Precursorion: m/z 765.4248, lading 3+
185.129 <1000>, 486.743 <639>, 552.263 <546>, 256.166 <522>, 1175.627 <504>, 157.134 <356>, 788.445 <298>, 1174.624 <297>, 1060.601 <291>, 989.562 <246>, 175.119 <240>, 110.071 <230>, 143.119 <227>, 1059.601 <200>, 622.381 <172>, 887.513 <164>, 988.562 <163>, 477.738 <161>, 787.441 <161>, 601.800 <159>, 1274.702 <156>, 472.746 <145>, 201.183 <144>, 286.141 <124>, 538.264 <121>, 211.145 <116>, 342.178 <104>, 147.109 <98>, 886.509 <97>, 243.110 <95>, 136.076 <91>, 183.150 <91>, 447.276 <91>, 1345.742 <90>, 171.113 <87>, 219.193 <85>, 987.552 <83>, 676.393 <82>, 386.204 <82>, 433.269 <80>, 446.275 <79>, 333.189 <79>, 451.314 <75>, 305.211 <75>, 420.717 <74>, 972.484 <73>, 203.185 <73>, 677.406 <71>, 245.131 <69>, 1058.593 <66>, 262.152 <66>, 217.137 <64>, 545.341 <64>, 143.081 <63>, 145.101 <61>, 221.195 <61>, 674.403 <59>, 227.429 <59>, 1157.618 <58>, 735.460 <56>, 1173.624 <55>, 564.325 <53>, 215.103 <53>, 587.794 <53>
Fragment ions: 451.314 is y1, 622.381 is y3, 735.460 is y4, 433.269 is b1, 386.204 is b4^2, 972.484 is b6, 486.743 is b6^2, 552.263 is b7^2, 601.800 is b8^2, 420.717 is b5-H2O^2, 477.738 is b6-H2O^2, 110.071 is imm(H), 305.211 is intact tag
Peptide call: [iTRAQ8plex]-QHSNSNMVIMLIGNK[iTRAQ8plex] (99%)
Modifications: an iTRAQ 8-plex tag on the N-terminus and an iTRAQ 8-plex tag on K15
Calculated monoisotopic mass: 2293.2496 Da
Precursor error: +1.3 ppm
Intensity explained: 24%
Backbone bonds with an ion: 8 of 14
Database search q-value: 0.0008
Precursor neutral mass: 2293.253 Da

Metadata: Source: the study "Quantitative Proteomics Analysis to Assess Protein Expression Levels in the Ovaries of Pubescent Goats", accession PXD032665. Sample: Capra hircus. Experimental condition: strain: Anhui white goat; material: ovary; itraq mix: prepubertal and pubertal ovaries. Protease used: trypsin. The experiment used Q Exactive HF as its mass spectrometer.